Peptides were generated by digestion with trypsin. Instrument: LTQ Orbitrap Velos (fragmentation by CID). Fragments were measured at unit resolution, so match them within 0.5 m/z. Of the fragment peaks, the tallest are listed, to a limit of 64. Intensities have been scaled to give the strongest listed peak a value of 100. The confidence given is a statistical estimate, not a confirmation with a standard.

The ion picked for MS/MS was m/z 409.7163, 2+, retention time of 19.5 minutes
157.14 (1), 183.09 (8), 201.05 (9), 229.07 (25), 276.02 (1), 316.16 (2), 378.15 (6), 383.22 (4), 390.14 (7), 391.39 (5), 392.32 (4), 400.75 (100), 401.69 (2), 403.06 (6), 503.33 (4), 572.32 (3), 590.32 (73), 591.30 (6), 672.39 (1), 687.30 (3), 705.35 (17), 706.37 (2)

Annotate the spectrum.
[(400.75, "precursor-H2O++"), (590.32, "y5+"), (229.07, "b2+"), (705.35, "y6+"), (201.05, "a2+"), (390.14, "y3+"), (591.30, "y5+ iso1"), (503.33, "y4+"), (572.32, "y5-H2O+"), (687.30, "y6-H2O+"), (706.37, "y6+ iso1"), (316.16, "b3+"), (672.39, "b6+")]

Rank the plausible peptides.
IDSINEK
Match probability: 98%

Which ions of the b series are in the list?
b2, b3 and b6.

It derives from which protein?
DNA 3'-5' helicase (CD630_10380, Q18AN6), residues 679 to 685.